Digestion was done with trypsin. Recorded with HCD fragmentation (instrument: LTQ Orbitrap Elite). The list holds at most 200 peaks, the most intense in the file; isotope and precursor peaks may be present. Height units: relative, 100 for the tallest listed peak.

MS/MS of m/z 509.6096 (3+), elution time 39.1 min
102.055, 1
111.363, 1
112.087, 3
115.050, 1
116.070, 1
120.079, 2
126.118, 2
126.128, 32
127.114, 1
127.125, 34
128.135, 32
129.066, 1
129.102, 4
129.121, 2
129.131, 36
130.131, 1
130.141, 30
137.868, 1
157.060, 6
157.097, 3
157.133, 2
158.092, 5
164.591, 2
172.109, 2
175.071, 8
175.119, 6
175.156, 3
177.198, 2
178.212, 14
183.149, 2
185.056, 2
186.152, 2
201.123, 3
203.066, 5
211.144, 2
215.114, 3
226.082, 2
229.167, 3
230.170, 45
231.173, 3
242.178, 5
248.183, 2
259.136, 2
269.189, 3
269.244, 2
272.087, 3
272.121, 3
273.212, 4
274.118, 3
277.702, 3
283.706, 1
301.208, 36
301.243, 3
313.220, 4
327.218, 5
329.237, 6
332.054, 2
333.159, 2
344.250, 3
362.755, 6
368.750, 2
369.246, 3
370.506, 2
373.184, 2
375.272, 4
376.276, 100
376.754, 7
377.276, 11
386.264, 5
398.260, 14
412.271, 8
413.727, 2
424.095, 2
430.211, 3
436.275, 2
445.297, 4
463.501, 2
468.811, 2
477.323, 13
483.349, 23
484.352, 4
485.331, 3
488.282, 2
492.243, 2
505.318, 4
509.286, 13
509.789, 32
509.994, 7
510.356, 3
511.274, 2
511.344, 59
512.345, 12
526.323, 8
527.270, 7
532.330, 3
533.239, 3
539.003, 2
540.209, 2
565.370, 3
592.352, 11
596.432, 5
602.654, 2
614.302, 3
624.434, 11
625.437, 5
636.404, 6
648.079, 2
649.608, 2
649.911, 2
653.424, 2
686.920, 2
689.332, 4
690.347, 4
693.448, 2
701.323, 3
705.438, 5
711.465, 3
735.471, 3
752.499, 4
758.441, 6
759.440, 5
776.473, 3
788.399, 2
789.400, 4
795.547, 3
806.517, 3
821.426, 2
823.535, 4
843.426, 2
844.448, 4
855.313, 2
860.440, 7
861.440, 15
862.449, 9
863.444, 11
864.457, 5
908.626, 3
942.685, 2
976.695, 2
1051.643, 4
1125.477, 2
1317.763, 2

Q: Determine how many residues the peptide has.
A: The peptide is 10 residues long.

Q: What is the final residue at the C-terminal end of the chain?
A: K (lysine).

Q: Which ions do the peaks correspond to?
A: 126.118 -> reporter ion | 126.128 -> reporter ion | 127.125 -> reporter ion | 128.135 -> reporter ion | 129.131 -> reporter ion | 130.131 -> reporter ion | 130.141 -> reporter ion | 157.060 -> internal SS-H2O | 175.071 -> internal SS | 183.149 -> internal PI-CO | 185.056 -> internal SD-H2O | 201.123 -> internal LS | 203.066 -> internal SD | 211.144 -> internal PI | 230.170 -> tag ion | 231.173 -> tag ion+i | 273.212 -> a1 | 301.208 -> b1 | 376.276 -> y1 | 377.276 -> y1+i | 398.260 -> b2 | 483.349 -> a3 | 484.352 -> a3+i | 511.344 -> b3 | 512.345 -> b3+i | 527.270 -> y2 | 596.432 -> a4 | 614.302 -> y3 | 624.434 -> b4 | 625.437 -> b4+i | 693.448 -> b5-H2O | 711.465 -> b5

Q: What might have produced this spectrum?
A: (tmt)-APILSDSSC(triox)K(tmt) 90%